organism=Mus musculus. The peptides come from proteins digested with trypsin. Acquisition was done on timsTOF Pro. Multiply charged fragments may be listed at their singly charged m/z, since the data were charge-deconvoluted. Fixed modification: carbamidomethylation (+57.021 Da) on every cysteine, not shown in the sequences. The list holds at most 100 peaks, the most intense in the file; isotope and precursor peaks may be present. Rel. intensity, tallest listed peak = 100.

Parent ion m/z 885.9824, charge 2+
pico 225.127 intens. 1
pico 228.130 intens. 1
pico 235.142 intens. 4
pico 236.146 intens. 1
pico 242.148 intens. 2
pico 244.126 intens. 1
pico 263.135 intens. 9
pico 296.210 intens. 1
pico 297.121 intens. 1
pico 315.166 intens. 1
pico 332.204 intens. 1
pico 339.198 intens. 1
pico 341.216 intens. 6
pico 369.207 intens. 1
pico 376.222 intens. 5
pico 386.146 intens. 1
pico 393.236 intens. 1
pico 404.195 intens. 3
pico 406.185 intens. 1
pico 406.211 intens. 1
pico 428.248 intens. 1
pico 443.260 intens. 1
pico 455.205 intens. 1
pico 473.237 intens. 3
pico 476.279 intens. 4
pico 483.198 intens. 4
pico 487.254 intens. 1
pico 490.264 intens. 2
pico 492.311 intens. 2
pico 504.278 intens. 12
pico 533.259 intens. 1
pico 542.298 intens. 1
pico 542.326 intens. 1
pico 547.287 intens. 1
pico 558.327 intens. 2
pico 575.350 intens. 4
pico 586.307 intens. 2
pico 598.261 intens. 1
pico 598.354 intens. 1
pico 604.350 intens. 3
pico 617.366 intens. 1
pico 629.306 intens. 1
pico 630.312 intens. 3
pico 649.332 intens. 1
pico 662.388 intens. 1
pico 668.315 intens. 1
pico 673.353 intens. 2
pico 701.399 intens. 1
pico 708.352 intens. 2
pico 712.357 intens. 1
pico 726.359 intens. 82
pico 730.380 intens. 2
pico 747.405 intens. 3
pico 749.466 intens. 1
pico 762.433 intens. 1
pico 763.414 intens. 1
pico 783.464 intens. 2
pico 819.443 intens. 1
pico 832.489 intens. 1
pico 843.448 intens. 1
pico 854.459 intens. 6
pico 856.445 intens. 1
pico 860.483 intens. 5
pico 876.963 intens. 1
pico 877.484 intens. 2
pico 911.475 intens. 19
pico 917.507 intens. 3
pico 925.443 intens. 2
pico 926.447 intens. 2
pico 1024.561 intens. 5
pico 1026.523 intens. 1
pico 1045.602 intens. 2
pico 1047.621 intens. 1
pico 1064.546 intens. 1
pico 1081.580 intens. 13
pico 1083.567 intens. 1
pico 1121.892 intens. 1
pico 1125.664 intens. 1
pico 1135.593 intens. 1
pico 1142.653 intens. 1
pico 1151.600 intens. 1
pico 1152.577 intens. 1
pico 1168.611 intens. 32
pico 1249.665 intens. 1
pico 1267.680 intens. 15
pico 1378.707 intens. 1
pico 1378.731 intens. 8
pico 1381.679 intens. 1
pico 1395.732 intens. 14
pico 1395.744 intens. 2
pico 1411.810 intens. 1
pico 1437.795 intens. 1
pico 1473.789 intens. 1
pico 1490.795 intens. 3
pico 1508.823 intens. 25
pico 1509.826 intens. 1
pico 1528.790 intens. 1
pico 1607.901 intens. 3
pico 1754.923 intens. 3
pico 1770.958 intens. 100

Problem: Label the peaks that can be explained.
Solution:
mz,ion
235.142,a2+
236.146,a2+ isotope
242.148,LQ internal
263.135,b2+
315.166,QVS internal
341.216,VLQ internal
376.222,b3+
386.146,PQC internal
404.195,y3+
428.248,LQVS internal
483.198,PPQC internal
487.254,b4-NH3+
504.278,b4+
629.306,y5+
673.353,b6-NH3+
726.359,y6+
730.380,b7-NH3+
747.405,b7+
832.489,a8+
854.459,y7+
860.483,b8+
911.475,y8+
917.507,b9+
1024.561,y9+
1045.602,b10+
1064.546,y10-NH3+
1081.580,y10+
1142.653,b11+
1168.611,y11+
1249.665,y12-H2O+
1267.680,y12+
1378.707,y13-NH3+
1395.744,y13+
1508.823,y14+
1509.826,y14+ isotope
1607.901,y15+
1770.958,precursor+

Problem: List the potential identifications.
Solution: YVLQVSGLGKPPQCPK
Confidence in the match: almost certain

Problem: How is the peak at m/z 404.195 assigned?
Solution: mz=404.195; ion=y3+; description=the last 3 residues (CPK), charge 1+